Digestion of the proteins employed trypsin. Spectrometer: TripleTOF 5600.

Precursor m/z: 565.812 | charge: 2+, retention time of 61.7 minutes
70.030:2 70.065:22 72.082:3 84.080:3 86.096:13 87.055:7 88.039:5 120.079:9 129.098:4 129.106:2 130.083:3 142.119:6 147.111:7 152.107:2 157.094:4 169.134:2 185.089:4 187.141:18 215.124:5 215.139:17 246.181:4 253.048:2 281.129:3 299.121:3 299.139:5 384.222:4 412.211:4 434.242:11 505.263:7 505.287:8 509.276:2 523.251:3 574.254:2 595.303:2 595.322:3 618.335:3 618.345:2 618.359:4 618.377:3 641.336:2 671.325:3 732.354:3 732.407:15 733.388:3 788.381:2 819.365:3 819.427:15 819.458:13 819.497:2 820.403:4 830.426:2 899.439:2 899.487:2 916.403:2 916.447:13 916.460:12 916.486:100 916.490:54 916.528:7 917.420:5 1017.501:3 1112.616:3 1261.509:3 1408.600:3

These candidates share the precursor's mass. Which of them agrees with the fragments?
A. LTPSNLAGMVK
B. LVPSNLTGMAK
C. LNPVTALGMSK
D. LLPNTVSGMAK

A

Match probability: 99%
Interpreted peaks:
mz,ion
147.11,y1
246.18,y2
434.24,y4
505.29,y5
618.36,y6
732.41,y7
819.43,y8
916.49,y9
1017.50,y10
509.28,y10++
215.14,b2
130.08,y1-NH3
899.49,y9-NH3
187.14,a2
157.09,internal-PS-CO
185.09,internal-PS
281.13,internal-PSN-H2O
299.14,internal-PSN
70.07,Imm-P
72.08,Imm-V
84.08,Imm-K-NH3
86.10,Imm-L/I
87.06,Imm-N